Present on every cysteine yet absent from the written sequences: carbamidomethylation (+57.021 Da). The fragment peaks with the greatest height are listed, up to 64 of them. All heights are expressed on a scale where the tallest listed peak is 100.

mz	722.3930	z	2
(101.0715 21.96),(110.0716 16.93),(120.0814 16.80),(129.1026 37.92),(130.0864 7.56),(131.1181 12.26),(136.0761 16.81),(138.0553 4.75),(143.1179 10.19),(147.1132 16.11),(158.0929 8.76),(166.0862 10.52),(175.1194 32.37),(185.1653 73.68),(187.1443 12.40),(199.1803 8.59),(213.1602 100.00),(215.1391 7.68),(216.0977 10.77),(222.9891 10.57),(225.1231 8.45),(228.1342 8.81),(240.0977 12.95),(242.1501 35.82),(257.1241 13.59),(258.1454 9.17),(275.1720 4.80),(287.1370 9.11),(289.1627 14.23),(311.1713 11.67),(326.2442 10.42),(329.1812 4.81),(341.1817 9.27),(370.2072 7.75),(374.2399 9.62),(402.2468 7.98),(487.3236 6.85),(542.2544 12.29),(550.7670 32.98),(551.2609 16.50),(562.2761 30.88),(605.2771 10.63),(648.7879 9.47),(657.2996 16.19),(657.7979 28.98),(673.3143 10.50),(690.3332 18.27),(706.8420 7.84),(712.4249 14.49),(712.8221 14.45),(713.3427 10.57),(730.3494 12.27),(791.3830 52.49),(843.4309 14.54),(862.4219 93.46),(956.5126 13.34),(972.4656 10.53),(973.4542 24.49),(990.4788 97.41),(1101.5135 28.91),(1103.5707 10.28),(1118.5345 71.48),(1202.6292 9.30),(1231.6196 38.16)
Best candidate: VLIQQATQCLNR (very high)
Backbone bonds with an ion: 10 of 11
Fragment assignments:
| m/z | ion |
|---|---|
| 213.1602 | b2 |
| 990.4788 | y8 |
| 862.4219 | y7 |
| 185.1653 | a2 |
| 1118.5345 | y9 |
| 791.3830 | y6 |
| 1231.6196 | y10 |
| 242.1501 | int. IQ |
| 550.7670 | y9-H2O 2+ |
| 175.1194 | y1 |
| 562.2761 | y4 |
| 1101.5135 | y9-NH3 |
| 973.4542 | y8-NH3 |
| 101.0715 | imm(Q) |
| 690.3332 | y5 |
| 551.2609 | y9-NH3 2+ |
| 289.1627 | y2 |
| 257.1241 | int. QQ |
| 972.4656 | y8-H2O |
| 673.3143 | y5-NH3 |
| 326.2442 | b3 |
| 228.1342 | int. LN |
| 158.0929 | y1-NH3 |
| 402.2468 | y3 |
| 370.2072 | int. IQQ |

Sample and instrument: The sample was taken from Homo sapiens. Sample conditions: material: liver tissue; method: LC-MS/MS, Q Exactive HF. Fragmentation was done with HCD.